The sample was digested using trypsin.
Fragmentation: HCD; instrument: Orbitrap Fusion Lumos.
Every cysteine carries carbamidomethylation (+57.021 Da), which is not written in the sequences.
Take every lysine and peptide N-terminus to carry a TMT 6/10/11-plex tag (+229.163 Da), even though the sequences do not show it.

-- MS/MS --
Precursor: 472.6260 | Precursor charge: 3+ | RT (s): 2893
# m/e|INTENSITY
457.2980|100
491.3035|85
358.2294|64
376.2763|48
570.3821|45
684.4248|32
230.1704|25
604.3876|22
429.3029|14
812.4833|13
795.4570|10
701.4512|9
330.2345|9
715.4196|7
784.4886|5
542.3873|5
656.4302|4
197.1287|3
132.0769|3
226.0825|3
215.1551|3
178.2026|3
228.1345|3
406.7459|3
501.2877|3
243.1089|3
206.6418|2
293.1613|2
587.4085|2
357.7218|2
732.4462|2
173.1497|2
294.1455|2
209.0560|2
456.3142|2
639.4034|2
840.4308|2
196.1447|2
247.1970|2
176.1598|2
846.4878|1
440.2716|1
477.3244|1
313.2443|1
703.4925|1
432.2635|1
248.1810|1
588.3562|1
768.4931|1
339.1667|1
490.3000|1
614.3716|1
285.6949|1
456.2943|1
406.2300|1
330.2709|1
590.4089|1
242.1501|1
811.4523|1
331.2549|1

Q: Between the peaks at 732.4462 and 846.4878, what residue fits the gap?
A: Spacing 114.0416 -> asparagine (N), residue mass 114.0429.

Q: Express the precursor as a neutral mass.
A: M = (m/z − 1.00728) × 3 = 1414.856 Da.

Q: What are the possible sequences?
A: QVLNQIDK, probability 0.99

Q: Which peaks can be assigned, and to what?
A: internal-LN = 228.1345, cleaved tag = 230.1704, internal-QI = 242.1501, internal-NQ = 243.1089, a1 = 330.2345, y4-H2O++ = 357.7218, b1 = 358.2294, y1 = 376.2763, a2 = 429.3029, b2-NH3 = 440.2716, b2 = 457.2980, y2 = 491.3035, a3 = 542.3873, b3 = 570.3821, y3 = 604.3876, a4 = 656.4302, b4 = 684.4248, y4-NH3 = 715.4196, y4 = 732.4462, a5 = 784.4886, b5-NH3 = 795.4570, b5 = 812.4833, y5 = 846.4878

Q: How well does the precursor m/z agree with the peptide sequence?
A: Calculated m/z: 472.6256; error: +0.9 ppm.

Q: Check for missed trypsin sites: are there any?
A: No.